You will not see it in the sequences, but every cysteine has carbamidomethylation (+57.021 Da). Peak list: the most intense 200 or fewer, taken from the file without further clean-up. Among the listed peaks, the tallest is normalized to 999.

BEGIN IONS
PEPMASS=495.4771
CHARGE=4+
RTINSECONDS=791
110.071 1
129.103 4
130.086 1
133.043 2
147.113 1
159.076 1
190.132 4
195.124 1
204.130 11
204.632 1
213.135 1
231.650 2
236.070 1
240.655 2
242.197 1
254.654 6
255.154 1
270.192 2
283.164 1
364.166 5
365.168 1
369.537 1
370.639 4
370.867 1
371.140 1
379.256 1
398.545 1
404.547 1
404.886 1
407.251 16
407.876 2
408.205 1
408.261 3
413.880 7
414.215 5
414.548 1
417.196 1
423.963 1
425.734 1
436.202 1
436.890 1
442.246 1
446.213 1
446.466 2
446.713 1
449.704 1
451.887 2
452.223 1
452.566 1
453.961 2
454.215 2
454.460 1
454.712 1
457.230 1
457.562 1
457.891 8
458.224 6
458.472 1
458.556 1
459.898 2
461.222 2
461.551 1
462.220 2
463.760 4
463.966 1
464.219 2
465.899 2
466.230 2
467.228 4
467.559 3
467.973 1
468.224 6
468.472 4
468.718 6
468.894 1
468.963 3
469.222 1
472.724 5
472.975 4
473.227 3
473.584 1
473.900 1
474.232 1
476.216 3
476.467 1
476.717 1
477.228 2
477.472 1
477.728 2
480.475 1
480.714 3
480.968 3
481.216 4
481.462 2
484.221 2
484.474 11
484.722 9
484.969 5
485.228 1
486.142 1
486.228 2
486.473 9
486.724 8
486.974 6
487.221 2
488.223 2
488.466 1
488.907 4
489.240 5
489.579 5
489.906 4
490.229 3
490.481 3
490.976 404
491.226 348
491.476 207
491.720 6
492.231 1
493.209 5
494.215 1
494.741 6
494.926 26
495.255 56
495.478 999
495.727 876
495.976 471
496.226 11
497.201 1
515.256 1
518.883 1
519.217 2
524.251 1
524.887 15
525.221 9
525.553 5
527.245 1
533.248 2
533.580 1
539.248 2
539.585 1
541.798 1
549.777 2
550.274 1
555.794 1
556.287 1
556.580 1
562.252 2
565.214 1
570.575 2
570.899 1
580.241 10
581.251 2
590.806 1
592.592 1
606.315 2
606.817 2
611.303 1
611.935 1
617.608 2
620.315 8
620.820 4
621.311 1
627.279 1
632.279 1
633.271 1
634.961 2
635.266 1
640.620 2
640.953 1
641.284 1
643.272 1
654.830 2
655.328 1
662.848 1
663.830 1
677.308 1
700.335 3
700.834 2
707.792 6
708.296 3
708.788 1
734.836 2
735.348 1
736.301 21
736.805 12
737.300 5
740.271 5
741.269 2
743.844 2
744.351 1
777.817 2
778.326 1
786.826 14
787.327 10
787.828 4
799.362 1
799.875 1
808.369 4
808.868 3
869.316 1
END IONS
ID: RIHTGERPYECSECGK 90%
Mods: only the fixed ones
Calculated mass: 1977.8785 Da
Labelled peaks: {"110.07": "imm. H", "129.10": "y1-H2O", "130.09": "y1-NH3", "133.04": "imm. C(cam)", "147.11": "y1", "159.08": "int(TG)", "195.12": "b3-H2O^2", "204.13": "b3^2", "204.63": "b3^2 M+1", "242.20": "a2", "254.65": "b4^2", "255.15": "b4^2 M+1", "270.19": "b2", "283.16": "b5^2", "364.17": "y3", "365.17": "y3 M+1", "370.64": "y6^2", "370.87": "b9^3", "371.14": "y6^2 M+1", "379.26": "a3", "407.25": "b3", "413.88": "b10^3", "414.22": "b10^3 M+1", "414.55": "b10^3 M+2", "425.73": "b7^2", "467.23": "b11^3", "467.56": "b11^3 M+1", "490.98": "prec-H2O^4", "491.23": "prec-NH3^4", "491.48": "prec-NH3^4 M+1", "493.21": "y4", "494.22": "y4 M+1", "495.48": "prec^4", "495.73": "prec^4 M+1", "495.98": "prec^4 M+2", "496.23": "prec^4 M+3", "524.89": "y13^3", "525.22": "y13^3 M+1", "525.55": "y13^3 M+2", "539.25": "b13^3", "539.59": "b13^3 M+1", "555.79": "b9^2", "565.21": "y9^2", "570.58": "y14^3", "580.24": "y5", "592.59": "b14^3", "620.32": "b10^2", "620.82": "b10^2 M+1", "643.27": "y10^2", "700.34": "b11^2", "700.83": "b11^2 M+1", "707.79": "y11^2", "708.30": "y11^2 M+1", "734.84": "b12-H2O^2", "736.30": "y12^2", "736.81": "y12^2 M+1", "737.30": "y12^2 M+2", "740.27": "y6", "741.27": "y6 M+1", "743.84": "b12^2", "744.35": "b12^2 M+1", "777.82": "y13-H2O^2", "786.83": "y13^2", "787.33": "y13^2 M+1", "787.83": "y13^2 M+2", "799.36": "b13-H2O^2", "808.37": "b13^2", "808.87": "b13^2 M+1", "869.32": "y7"}

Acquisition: Fragmentation: HCD. Source: synthetic peptides.